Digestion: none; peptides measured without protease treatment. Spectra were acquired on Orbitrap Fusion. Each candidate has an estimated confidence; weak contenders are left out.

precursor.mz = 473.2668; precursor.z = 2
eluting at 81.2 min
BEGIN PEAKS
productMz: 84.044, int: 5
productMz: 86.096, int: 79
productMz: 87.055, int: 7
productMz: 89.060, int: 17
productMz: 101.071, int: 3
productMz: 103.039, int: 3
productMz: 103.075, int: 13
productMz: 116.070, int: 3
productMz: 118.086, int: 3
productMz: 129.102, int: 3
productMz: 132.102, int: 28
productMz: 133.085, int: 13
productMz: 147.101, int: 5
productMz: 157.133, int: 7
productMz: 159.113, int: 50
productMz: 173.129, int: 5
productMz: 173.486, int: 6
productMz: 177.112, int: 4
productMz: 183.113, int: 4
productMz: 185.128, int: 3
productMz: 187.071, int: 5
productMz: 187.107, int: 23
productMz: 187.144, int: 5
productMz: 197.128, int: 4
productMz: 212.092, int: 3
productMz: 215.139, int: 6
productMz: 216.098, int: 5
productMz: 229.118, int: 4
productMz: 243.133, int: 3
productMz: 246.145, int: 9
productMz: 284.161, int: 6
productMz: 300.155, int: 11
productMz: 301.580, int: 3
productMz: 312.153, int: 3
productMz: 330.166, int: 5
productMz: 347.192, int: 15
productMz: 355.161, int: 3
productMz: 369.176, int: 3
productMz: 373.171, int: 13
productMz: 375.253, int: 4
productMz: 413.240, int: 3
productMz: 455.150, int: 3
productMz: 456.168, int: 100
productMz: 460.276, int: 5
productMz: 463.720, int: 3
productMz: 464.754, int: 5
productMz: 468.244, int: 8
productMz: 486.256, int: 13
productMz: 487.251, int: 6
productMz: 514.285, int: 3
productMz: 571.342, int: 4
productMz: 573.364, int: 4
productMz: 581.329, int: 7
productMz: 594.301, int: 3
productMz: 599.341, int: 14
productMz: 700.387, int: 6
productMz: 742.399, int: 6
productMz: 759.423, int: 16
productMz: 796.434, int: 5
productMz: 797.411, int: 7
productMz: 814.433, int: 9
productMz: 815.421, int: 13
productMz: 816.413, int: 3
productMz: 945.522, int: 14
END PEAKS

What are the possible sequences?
{"SVGEIITNI": "secure"}

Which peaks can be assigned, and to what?
84.044	imm(E-H2O)
86.096	imm(L/I)
87.055	imm(N)
132.102	y1
159.113	a2
187.071	GE internal
187.107	b2
187.144	IT-CO internal
197.128	IT-H2O internal
215.139	IT internal
216.098	TN internal
229.118	y2-NH3
243.133	EI internal
246.145	y2
300.155	GEI internal
330.166	y3-NH3
347.192	y3
355.161	b4-H2O
373.171	b4
413.240	GEII internal
460.276	y4
464.754	precursor-NH3++
468.244	b5-H2O
486.256	b5
571.342	a6
573.364	y5
581.329	b6-H2O
599.341	b6
700.387	b7
742.399	y7-NH3
759.423	y7
797.411	b8-NH3
814.433	b8
945.522	precursor